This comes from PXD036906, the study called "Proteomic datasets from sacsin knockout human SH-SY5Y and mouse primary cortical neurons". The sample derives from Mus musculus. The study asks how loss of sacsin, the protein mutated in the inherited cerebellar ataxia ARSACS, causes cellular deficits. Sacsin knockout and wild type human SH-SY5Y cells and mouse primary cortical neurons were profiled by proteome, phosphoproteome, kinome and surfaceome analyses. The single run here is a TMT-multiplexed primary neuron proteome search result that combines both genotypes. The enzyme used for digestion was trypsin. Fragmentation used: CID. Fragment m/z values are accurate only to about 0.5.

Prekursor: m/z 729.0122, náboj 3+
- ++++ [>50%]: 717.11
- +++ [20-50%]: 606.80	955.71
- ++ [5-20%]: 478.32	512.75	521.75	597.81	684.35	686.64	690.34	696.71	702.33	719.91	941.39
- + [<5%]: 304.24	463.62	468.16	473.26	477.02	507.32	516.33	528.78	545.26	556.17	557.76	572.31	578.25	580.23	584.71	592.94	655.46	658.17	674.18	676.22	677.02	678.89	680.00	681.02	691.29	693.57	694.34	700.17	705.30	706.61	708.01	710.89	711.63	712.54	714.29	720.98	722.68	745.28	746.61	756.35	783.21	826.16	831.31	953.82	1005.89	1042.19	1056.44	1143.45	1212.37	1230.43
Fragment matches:
ion	m/z
y2 +ER	304.24
y4 +QI	545.26
y8	955.71
y8 2+	478.32
y9 +T	1056.44
y9 2+	528.78
y10 +S	1143.45
b8 2+	521.75
b10 +ST	1230.43
b13 2+ +PIA	756.35
b16 2+ +EQI	941.39
b8-H2O 2+	512.75
b10-H2O 2+	606.80
precursor-H3PO4 3+	696.71
Best match: (tmt)-S(ph)PSDSSTASTPIAEQIER
How sure: 60%
Other candidates: (tmt)-SPS(ph)DSSTASTPIAEQIER [20%]; (tmt)-SPSDS(ph)STASTPIAEQIER [10%]
Neutral mass: 2184.015 Da